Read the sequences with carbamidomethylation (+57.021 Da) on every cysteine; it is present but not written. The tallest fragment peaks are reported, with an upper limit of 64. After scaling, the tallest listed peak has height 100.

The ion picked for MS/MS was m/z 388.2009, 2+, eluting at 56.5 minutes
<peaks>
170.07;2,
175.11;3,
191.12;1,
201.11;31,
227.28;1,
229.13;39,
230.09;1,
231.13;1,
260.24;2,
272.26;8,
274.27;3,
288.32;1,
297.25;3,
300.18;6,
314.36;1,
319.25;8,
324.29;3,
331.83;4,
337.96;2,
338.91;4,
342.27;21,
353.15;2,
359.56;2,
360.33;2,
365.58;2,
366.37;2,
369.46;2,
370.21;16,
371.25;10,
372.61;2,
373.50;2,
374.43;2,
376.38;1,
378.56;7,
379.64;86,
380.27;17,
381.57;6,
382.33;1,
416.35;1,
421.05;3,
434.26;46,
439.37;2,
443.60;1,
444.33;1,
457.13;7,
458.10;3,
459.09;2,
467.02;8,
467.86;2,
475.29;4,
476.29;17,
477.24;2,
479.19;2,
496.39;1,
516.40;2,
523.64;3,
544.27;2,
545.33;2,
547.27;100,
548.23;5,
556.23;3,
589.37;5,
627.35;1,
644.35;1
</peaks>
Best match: DLLDGSR (moderate)
Annotation:
m/z 175.11: y1
m/z 201.11: a2
m/z 229.13: b2
m/z 274.27: y5++
m/z 319.25: y3
m/z 324.29: b3-H2O
m/z 342.27: b3
m/z 379.64: precursor-H2O++
m/z 434.26: y4
m/z 547.27: y5
m/z 548.23: y5 iso1

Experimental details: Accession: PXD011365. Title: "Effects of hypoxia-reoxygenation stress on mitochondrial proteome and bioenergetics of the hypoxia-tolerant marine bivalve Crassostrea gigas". Sample species: Magallana gigas. Sample details: material: gill mitochondria; extract: phosphoprotein-enriched mitochondrial proteins. Cleavage enzyme: trypsin. Ions fragmented via CID. Low-resolution MS/MS; allow 0.5 m/z on fragment masses.